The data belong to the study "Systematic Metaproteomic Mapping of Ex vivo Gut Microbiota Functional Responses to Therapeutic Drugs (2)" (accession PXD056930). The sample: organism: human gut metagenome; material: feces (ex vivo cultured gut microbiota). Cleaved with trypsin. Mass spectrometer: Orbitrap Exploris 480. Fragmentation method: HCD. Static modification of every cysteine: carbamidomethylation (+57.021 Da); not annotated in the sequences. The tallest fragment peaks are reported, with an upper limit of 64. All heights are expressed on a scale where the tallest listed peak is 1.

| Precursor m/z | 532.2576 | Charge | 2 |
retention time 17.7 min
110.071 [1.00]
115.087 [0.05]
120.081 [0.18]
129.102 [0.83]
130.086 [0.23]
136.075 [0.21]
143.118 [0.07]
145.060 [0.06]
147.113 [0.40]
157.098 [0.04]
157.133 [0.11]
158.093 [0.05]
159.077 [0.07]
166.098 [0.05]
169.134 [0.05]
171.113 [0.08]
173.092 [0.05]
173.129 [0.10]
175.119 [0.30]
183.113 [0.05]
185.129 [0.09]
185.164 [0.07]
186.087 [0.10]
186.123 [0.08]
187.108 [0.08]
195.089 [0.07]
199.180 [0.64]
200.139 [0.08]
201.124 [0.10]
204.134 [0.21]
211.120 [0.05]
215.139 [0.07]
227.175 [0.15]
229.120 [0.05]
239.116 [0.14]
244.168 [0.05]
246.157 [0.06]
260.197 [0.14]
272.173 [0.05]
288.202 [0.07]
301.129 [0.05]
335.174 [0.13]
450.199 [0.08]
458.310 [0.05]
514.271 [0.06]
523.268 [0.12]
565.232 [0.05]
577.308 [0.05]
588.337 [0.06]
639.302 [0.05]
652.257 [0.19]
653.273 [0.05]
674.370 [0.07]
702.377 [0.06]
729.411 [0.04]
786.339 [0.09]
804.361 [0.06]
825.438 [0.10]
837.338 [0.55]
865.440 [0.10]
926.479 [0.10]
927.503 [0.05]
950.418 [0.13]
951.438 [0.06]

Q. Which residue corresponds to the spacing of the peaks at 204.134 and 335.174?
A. With a residue mass of 131.040, methionine (M) matches the gap of 131.040.

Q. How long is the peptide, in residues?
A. It contains 10 residues.

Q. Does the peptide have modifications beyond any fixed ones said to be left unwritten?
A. No, none to report.

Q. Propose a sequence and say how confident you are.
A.
1) LLGQSDDMGK - 99%

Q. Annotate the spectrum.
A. {"129.102": "y(1)-H2O+", "199.180": "a(2)+", "837.338": "y(8)+", "147.113": "y(1)+", "130.086": "y(1)-NH3+", "204.134": "y(2)+", "652.257": "y(6)+", "227.175": "b(2)+", "335.174": "y(3)+", "950.418": "y(9)+", "187.108": "y(2)-NH3+", "186.123": "y(2)-H2O+", "450.199": "y(4)+", "565.232": "y(5)+"}

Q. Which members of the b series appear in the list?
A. b2.